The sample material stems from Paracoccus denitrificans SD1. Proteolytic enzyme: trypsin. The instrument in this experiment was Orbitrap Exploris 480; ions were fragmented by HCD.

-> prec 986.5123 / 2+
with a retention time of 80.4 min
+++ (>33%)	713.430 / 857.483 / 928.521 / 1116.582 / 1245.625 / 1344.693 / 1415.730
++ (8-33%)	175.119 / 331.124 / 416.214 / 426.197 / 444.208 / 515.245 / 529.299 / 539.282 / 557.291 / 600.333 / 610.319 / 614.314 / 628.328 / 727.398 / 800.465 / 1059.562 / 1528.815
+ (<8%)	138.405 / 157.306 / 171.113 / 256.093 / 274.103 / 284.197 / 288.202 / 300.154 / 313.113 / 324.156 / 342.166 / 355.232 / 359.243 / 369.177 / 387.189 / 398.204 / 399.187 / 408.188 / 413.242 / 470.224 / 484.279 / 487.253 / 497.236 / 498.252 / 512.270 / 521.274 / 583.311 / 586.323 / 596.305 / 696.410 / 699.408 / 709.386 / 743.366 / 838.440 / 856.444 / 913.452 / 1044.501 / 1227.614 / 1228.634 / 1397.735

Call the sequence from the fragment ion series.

Precursor: m/z 986.5123; charge: 2+; neutral mass: 1971.010 Da.

Beginning at water plus a proton (19.018), read the y ions from the C-terminus:
y1 175.119: +156.101 = R
y2 288.202: +113.083 = L/I
y3 359.243: +71.041 = A
y 713.430: +354.187 = a stretch that the mass alone does not identify
y 800.465: +87.035 = S
y 857.483: +57.018 = G
y 928.521: +71.038 = A
y 1059.562: +131.041 = M
y 1116.582: +57.020 = G
y 1245.625: +129.043 = E
y 1344.693: +99.068 = V
y 1415.730: +71.037 = A
y 1528.815: +113.085 = L/I
Going from the last y ion to the whole peptide (MH+): 443.20 = a stretch that the mass alone does not identify

b series (read from the N-terminus; start 1.007, a proton):
b 274.103: +273.096 = a gap that fits S + W (order open)
b 331.124: +57.021 = G
b 444.208: +113.084 = L/I
b 557.291: +113.083 = L/I
b 628.328: +71.037 = A
b 727.398: +99.070 = V
b 856.444: +129.046 = E
b 1044.501: +188.057 = a gap that fits G + M (order open)

Reading, N- to C-terminus: [273.096 Da]GLLAVEGMAGS[354.187 Da]ALR (unresolved stretches are given as masses). Read L as L or I.

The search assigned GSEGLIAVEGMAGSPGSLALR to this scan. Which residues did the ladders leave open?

- GSE: calculated 273.096, observed 273.096
- PGSL: calculated 354.190, observed 354.187
Whole peptide: calculated 1971.010 Da, measured 1971.010.

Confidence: near certain
Annotated peaks: 171.113 = internal-GL, 175.119 = y1, 256.093 = b3-18, 274.103 = b3, 284.197 = internal-GLI, 288.202 = y2, 300.154 = internal-EGL, 313.113 = b4-18, 331.124 = b4, 355.232 = internal-GLIA, 359.243 = y3, 387.189 = internal-SEGL, 413.242 = internal-EGLI, 416.214 = a5, 426.197 = b5-18, 444.208 = b5, 521.274 = y11-18^2+, 529.299 = a6, 539.282 = b6-18, 557.291 = b6, 600.333 = a7, 610.319 = b7-18, 614.314 = y13-18^2+, 628.328 = b7, 696.410 = y7-17, 699.408 = a8, 709.386 = b8-18, 713.430 = y7, 727.398 = b8, 800.465 = y8, 856.444 = b9, 857.483 = y9, 928.521 = y10, 1044.501 = b11, 1059.562 = y11, 1116.582 = y12, 1227.614 = y13-18, 1245.625 = y13, 1344.693 = y14, 1415.730 = y15, 1528.815 = y16